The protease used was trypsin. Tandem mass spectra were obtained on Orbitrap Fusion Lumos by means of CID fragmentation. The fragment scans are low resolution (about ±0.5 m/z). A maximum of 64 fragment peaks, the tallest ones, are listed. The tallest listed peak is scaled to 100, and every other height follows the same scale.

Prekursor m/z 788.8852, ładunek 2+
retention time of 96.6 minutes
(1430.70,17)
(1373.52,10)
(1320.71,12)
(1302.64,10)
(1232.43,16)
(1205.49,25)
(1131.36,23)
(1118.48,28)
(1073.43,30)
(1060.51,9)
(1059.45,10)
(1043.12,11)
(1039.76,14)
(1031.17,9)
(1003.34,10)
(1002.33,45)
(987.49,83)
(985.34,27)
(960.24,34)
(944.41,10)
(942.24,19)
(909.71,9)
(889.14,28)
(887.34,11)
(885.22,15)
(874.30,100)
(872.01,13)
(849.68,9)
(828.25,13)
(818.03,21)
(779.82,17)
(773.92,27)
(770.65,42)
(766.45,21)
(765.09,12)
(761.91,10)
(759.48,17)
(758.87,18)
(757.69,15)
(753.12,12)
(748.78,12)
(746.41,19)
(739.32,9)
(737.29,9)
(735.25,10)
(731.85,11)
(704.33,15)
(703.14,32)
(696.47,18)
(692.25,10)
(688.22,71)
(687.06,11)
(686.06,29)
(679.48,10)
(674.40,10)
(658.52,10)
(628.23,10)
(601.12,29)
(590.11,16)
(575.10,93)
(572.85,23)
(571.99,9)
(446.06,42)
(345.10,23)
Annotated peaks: 345.10 y3; 446.06 y4; 575.10 y5; 688.22 y6; 874.30 y8; 987.49 y9; 1118.48 y10; 1205.49 y11; 696.47 y13^2+; 590.11 b6; 703.14 b7; 818.03 b8; 889.14 b9; 1002.33 b10; 1131.36 b11; 1232.43 b12; 1373.52 y13-18; 571.99 b6-18; 686.06 b7-17; 985.34 b10-17; 779.82 parent-18^2+; 687.06 b7-17 isotope; 704.33 b7 isotope; 1003.34 b10 isotope
Interpretation: ANADSMLDAIETGLR (confidence 99%)
Modifications: none
Chemical formula: C64H109N19O25S
Theoretical neutral mass: 1575.7563 Da
Intensity explained: 57%